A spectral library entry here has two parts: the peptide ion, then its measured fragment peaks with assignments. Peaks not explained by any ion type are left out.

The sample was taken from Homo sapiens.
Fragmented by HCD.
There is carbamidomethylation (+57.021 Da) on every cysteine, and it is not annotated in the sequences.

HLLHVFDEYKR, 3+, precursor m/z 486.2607
{110.072, 100}[imm. H] {120.081, 39}[imm. F] {136.076, 7}[imm. Y] {175.119, 38}[y1] {209.140, 9}[internal HV-CO] {223.155, 26}[a2] {235.107, 4}[internal FD-CO] {237.134, 14}[internal HV]
{251.150, 99}[b2] {263.101, 4}[internal FD] {286.188, 2}[y2-NH3] {289.159, 6}[y4-H2O^2] {292.164, 2}[internal YK] {300.685, 21}[b5^2] {303.214, 4}[y2] {346.224, 16}[b3-H2O]
{350.219, 5}[internal LHV] {355.678, 2}[y5^2] {364.233, 23}[b3] {374.219, 4}[b6^2] {429.210, 16}[y6^2] {431.731, 12}[b7^2] {466.279, 19}[y3] {473.298, 15}[a4]
{478.747, 8}[y7^2] {480.588, 2}[precursor-NH3^3] {501.293, 70}[b4] {547.276, 21}[y8^2] {577.306, 5}[y4-H2O] {595.318, 33}[y4] {600.361, 11}[b5] {603.816, 8}[y9^2]
{693.325, 5}[y5-NH3] {710.346, 66}[y5] {840.393, 6}[y6-NH3] {857.414, 92}[y6] {956.484, 20}[y7] {1093.539, 2}[y8]
Chance of being right: 99%

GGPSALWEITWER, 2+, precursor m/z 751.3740
{157.097, 9}[internal PS-CO] {159.092, 8}[imm. W] {167.082, 7}[internal PS-H2O] {175.119, 13}[y1] {185.092, 8}[internal PS] {212.103, 6}[b3] {224.103, 4}[internal GPS-H2O] {238.119, 8}[internal PSA-H2O]
{242.114, 2}[internal GPS] {256.129, 10}[internal PSA] {281.124, 9}[b4-H2O] {299.135, 3}[b4] {304.160, 3}[y2] {352.162, 31}[b5-H2O] {370.172, 25}[b5] {455.261, 8}[a6]
{465.247, 14}[b6-H2O] {483.257, 10}[b6] {490.240, 9}[y3] {573.281, 3}[y4-H2O] {591.288, 24}[y4] {645.828, 8}[y10^2] {651.318, 2}[b7-H2O] {669.336, 4}[b7]
{694.348, 2}[y11^2] {704.373, 28}[y5] {798.376, 4}[b8] {833.415, 54}[y6] {1019.493, 100}[y7] {1132.575, 58}[y8] {1203.610, 20}[y9] {1290.636, 11}[y10]
Chance of being right: 99%